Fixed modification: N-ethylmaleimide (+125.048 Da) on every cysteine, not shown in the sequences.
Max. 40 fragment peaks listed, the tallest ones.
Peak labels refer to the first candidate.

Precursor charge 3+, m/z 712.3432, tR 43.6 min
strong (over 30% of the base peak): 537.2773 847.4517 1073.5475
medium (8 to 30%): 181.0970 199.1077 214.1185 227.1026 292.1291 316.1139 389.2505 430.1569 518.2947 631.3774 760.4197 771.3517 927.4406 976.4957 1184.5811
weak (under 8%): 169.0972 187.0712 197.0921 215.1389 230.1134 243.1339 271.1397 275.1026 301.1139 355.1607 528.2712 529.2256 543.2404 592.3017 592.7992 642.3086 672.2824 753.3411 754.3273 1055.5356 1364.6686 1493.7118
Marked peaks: {"389.2505": "y2 +K(gg)K", "518.2947": "y3 +E", "631.3774": "y4 +I", "760.4197": "y5 +E", "847.4517": "y6 +S", "976.4957": "y7 +E", "1073.5475": "y8 +P", "537.2773": "y8^2", "1364.6686": "y10 +YQ", "1493.7118": "y11 +E", "214.1185": "b2 +VN", "271.1397": "b3 +G", "529.2256": "b5 +EE", "642.3086": "b6 +I", "771.3517": "b7 +E", "1055.5356": "y8-H2O", "528.2712": "y8-H2O^2", "1184.5811": "y9-NH3", "592.3017": "y9-H2O^2", "592.7992": "y9-NH3^2", "197.0921": "b2-NH3", "753.3411": "b7-H2O", "754.3273": "b7-NH3", "187.0712": "internal GE", "199.1077": "internal PE-CO", "215.1389": "internal EI-CO", "227.1026": "internal PE", "243.1339": "internal EI", "292.1291": "internal YQ", "301.1139": "internal NGE", "316.1139": "internal GEE", "355.1607": "internal QPE", "430.1569": "internal NGEE"}
Hits:
1) VNGEEIEYQPESEIEK(gg)K, 0.99
Explained intensity: 90%
Bond coverage: 12 of 16
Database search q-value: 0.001
Protein match: Vitellogenin-6 (vit-6, P18948)
Taxon: Caenorhabditis elegans
Neutral mass: 2134.008 Da
Order taken from the database: V1-N2, Y8-Q9, K16-K17

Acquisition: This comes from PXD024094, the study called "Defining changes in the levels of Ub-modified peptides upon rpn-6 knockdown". The sample comes from Caenorhabditis elegans. enzyme=trypsin. Mass spectrometer: Q Exactive HF. Fragmentation method: HCD.